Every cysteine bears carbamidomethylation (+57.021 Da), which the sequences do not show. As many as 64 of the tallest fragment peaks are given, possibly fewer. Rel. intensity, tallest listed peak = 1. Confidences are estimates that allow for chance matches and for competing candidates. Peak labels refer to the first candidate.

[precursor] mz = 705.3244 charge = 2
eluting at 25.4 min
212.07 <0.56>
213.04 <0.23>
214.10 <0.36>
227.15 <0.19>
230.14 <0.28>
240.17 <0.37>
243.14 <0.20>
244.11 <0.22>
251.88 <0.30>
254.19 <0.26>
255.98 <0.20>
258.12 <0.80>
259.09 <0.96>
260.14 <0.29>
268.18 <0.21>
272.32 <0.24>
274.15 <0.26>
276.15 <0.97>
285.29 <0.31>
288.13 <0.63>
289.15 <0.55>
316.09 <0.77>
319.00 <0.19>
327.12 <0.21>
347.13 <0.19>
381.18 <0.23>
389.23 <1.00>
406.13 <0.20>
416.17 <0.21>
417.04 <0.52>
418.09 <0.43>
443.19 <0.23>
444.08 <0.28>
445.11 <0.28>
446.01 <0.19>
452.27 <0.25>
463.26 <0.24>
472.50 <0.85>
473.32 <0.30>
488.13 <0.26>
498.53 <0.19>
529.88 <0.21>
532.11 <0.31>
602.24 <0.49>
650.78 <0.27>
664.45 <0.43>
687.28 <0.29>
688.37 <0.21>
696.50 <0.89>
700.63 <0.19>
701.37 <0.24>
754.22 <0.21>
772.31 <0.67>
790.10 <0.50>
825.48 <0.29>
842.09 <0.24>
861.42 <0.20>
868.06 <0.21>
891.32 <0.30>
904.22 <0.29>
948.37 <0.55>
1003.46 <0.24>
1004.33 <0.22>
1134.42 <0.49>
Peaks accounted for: 389.23 y3; 488.13 y4; 602.24 y5; 701.37 y6; 861.42 y7; 948.37 y8; 316.09 b3-NH3; 444.08 b4-H2O; 532.11 b5-NH3; 904.22 b8-H2O; 1003.46 b9-H2O; 258.12 b2-H2O or y2-H2O; 259.09 b2-NH3 or y2-NH3; 276.15 y2 or b2; 1134.42 y10 or b10; 696.50 precursor-H2O++
Peptide call: QM(ox)GESCVNVIEK (secure, 99%)
Modifications: oxidation on M2
Matched intensity: 37%
Bonds covered: 6 of 11
Source protein: Beta-ketoacyl-[acyl-carrier-protein] synthase III 1 (fabHA, O34746)
Organism: Bacillus subtilis
Order taken from the database: Q1-E4, I10-K12

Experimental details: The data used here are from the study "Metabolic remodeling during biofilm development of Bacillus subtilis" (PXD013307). The analysed material came from Bacillus subtilis subsp. subtilis NCIB 3610 = ATCC 6051 = DSM 10. Time-resolved study of metabolic remodeling during pellicle biofilm development in Bacillus subtilis, combining metabolomics, transcriptomics and proteomics. Biofilm cells were sampled at time points from 8 to 32 hours of growth; these runs are proteomic analyses of late biofilm time points. The sample: strain: NCIB 3610; material: pellicle biofilm cells; time: 28 h. The protease used was trypsin. The technique used to fragment the peptides was HCD. Low-resolution MS/MS; allow 0.5 m/z on fragment masses.